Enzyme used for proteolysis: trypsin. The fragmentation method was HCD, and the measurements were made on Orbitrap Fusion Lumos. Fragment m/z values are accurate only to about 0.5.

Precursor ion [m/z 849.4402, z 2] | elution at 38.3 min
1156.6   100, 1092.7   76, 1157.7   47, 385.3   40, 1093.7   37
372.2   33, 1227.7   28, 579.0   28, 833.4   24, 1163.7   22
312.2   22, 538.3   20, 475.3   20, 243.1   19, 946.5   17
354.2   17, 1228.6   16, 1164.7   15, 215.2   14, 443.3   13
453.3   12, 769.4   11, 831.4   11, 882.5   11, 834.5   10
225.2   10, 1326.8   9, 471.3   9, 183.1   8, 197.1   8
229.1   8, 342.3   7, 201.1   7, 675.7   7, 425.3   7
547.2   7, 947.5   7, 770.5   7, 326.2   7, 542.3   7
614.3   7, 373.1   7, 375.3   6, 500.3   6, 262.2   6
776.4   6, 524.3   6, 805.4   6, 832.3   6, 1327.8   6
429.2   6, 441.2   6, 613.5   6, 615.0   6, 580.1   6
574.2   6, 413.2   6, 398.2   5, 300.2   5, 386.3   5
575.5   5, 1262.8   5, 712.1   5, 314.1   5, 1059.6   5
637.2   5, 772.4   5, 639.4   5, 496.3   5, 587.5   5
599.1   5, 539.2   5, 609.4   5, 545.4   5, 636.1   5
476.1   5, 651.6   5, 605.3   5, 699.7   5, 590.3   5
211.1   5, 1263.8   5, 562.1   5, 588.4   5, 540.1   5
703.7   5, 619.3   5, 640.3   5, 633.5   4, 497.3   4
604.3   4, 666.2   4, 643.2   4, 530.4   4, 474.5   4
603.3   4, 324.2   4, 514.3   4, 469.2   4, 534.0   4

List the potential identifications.
ELEVAPIIGM[Oxidation]EDPLR, high, 99%

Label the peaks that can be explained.
215.2	a(2)
225.2	b(2)-H2O
243.1	b(2)
354.2	b(3)-H2O
372.2	b(3)
373.1	b(3) M+1
385.3	y(3)
386.3	y(3) M+1
443.3	a(4)
453.3	b(4)-H2O
471.3	b(4)
500.3	y(4)
514.3	a(5)
524.3	b(5)-H2O
542.3	b(5)
579.0	y(10) 2+
639.4	b(6)
776.4	y(6)
833.4	y(7)
834.5	y(7) M+1
946.5	y(8)
947.5	y(8) M+1
1059.6	y(9)
1156.6	y(10)
1157.7	y(10) M+1
1227.7	y(11)
1228.6	y(11) M+1
1326.8	y(12)
1327.8	y(12) M+1

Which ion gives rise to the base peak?
The ion y(10) accounts for m/z 1156.6: the last 10 residues (PIIGMEDPLR), charge 1+.

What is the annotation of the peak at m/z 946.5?
Peak at m/z 946.5, assigned y(8): the last 8 residues (IGMEDPLR), charge 1+.